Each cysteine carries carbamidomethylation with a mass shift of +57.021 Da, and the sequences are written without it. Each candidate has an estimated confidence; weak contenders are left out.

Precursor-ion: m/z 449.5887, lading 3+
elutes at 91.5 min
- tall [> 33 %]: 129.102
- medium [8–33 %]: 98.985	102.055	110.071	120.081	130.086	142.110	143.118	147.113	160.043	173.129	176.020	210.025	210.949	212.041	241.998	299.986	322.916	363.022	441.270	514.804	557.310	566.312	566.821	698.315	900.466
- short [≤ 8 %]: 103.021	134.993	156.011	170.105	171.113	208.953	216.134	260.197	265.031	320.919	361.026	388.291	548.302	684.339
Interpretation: SKEEDELKKLK
ID confidence: good, 90%
Not ruled out: none
PTMs: none
Molecular formula: C58H103N15O21
Calculated mass: 1345.7453 Da
Share of listed intensity explained: 33%
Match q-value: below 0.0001
Precursor neutral mass: 1345.744 Da
Residues the ladder does not order: S1-K2, E3-K8
Assigned peaks:
102.055 → imm(E)
129.102 → y1-H2O
130.086 → y1-NH3
147.113 → y1
216.134 → b2
260.197 → y2
388.291 → y3
557.310 → y9-H2O²⁺
566.312 → y9²⁺

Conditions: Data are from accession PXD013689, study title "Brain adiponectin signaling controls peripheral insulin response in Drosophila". The origin of the sample is Drosophila melanogaster. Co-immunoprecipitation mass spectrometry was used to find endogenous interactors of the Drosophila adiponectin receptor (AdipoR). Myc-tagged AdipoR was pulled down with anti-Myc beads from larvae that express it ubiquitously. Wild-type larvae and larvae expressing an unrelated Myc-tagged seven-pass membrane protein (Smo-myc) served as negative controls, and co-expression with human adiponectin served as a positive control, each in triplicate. Sample conditions: material: whole larvae lysate; extract: anti-Myc immunoprecipitation. Digestion of the proteins employed trypsin. MS used: Q Exactive.